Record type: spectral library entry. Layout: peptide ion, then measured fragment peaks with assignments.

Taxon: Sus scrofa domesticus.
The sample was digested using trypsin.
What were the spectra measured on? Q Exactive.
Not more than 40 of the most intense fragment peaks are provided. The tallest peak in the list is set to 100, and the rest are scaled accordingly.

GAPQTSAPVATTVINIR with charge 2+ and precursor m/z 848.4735
101.07 : 4 <a2+>
115.09 : 9
120.40 : 2
120.41 : 4
129.10 : 2
175.12 : 5 <y1+>
198.12 : 7 <a3+>
226.12 : 39 <b3+>
243.14 : 4
288.20 : 1 <y2+>
299.17 : 3
309.15 : 13 <int. PQT-H2O>
327.17 : 20 <int. PQT>
366.18 : 3
370.17 : 4
378.18 : 2
396.19 : 4
402.25 : 3 <y3+>
414.20 : 4 <int. PQTS>
449.22 : 2
455.22 : 2 <b5+>
457.24 : 3
467.22 : 10
485.23 : 4 <int. PQTSA>
542.33 : 3 <y10++>
585.30 : 2 <a7+>
595.28 : 3 <b7-H2O+>
613.29 : 3 <b7+>
715.44 : 3 <y6+>
775.43 : 4 <y15-H2O++>
775.94 : 6 <y15-NH3++>
784.44 : 4 <y15++>
816.50 : 6 <y7+>
887.53 : 10 <y8+>
1064.62 : 5
1083.65 : 100 <y10+>
1154.69 : 23 <y11+>
1241.72 : 22 <y12+>
1342.77 : 21 <y13+>
1470.80 : 3
Match confidence: secure